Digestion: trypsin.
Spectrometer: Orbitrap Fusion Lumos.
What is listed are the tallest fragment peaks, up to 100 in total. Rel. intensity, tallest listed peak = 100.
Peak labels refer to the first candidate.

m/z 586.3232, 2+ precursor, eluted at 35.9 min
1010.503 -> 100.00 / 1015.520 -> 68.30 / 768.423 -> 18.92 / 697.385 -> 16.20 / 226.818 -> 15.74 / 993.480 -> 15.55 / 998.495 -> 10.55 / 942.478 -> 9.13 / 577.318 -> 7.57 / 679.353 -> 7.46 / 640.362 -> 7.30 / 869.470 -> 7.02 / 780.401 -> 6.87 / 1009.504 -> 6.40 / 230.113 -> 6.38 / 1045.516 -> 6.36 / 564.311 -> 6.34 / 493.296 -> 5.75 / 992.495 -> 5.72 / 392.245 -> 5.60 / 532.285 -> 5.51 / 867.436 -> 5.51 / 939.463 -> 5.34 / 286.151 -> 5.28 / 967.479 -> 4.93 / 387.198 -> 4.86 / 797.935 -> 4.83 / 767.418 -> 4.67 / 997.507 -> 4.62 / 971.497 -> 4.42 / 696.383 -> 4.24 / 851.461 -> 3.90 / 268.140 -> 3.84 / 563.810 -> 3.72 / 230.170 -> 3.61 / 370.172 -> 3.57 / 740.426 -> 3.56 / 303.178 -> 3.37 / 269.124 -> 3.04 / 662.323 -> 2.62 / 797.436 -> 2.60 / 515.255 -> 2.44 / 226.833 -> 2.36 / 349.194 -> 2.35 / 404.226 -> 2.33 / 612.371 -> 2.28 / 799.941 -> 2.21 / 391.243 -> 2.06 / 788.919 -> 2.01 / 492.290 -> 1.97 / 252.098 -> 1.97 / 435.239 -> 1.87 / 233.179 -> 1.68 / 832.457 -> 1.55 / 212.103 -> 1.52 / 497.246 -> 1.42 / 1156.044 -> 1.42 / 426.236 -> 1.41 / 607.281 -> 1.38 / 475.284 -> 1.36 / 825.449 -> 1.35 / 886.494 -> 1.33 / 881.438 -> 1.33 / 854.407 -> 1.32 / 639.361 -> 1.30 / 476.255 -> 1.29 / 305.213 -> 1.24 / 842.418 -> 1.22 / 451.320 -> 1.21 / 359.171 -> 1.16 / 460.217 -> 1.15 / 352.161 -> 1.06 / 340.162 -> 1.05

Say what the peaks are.
GAT-18 internal 212.103, GAT internal 230.113, y2-17 286.151, y2 303.178, tag ion 305.213, y3-17 387.198, b1 392.245, y3 404.226, b2-18 475.284, b2 493.296, y5-17 515.255, y5 532.285, prec-18^2 577.318, a3 612.371, b3 640.362, y6-17 662.323, y6 679.353, b4 697.385, a5 740.426, b5 768.423, y7 780.401, b6-18 851.461, b6 869.470

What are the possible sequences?
[TMTpro]-STFGATQR, 99%

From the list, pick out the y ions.
y2, y3, y5, y6 and y7.

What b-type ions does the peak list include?
b1, b2, b3, b4, b5 and b6.